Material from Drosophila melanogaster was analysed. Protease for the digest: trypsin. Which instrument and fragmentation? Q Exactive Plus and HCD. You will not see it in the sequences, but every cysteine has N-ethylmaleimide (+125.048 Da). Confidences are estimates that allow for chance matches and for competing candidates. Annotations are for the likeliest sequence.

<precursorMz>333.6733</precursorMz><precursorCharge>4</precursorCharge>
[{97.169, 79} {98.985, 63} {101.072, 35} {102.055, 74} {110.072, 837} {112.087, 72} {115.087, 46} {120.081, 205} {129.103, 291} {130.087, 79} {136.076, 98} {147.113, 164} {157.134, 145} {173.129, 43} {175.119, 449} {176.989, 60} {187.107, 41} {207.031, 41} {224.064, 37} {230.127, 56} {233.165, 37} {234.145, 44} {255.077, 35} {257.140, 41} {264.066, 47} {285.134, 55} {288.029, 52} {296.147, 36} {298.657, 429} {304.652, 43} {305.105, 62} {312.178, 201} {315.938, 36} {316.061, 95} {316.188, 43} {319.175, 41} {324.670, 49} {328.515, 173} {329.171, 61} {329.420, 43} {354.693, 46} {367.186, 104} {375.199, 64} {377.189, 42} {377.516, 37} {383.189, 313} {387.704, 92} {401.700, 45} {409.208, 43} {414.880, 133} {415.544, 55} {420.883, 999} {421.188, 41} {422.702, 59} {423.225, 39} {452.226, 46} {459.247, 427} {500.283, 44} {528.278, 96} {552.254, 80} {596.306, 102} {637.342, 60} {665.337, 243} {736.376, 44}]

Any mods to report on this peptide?
No reportable modification.

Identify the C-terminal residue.
R, that is, arginine.

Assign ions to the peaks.
175.119 y1 +R, 312.178 y2 +H, 459.247 y3 +F, 230.127 y3^2+, 596.306 y4 +H, 298.657 y4^2+, 367.186 y5^2+ +H, 383.189 y8^3+ +REE, 420.883 y9^3+ +L, 736.376 b6, 422.702 y6-H2O^2+, 157.134 a2, 329.171 p-H2O^4+, 329.420 p-NH3^4+, 257.140 int HF-CO, 285.134 int HF, 528.278 int LREE, 552.254 int REEH, 102.055 immonium E, 110.072 immonium H, 112.087 immonium R-NH3, 120.081 immonium F

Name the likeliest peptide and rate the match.
ALREEHHFHR
How sure: 99%